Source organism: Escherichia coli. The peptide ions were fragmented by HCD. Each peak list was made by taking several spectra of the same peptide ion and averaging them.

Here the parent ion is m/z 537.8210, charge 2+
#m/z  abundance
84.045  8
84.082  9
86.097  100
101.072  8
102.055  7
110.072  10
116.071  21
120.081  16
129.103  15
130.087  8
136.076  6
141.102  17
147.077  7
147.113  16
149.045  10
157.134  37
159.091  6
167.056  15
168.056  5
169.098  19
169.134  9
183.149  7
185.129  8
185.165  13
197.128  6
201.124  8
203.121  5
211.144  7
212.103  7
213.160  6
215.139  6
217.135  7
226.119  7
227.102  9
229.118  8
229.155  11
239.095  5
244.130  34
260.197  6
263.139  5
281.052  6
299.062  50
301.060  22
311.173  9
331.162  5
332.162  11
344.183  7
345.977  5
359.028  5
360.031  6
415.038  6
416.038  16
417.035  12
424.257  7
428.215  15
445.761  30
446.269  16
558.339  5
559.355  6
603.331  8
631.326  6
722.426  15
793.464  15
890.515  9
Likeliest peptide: AIPAYLWLK
Match confidence: 0.99
Share of listed intensity explained: 39%
Stretches of unproven order: A1-I2, Y5-W7
Interpreted peaks: 86.097: immonium L/I, 157.134: a2, 445.761: y7++, 147.113: y1, 446.269: y7++ 13C, 722.426: y5, 129.103: y1-H2O, 793.464: y6, 332.162: int(PAY), 84.082: immonium K-NH3, 890.515: y7, 185.129: b2, 130.087: y1-NH3, 631.326: int(PAYLW), 136.076: immonium Y, 260.197: y2, 159.091: immonium W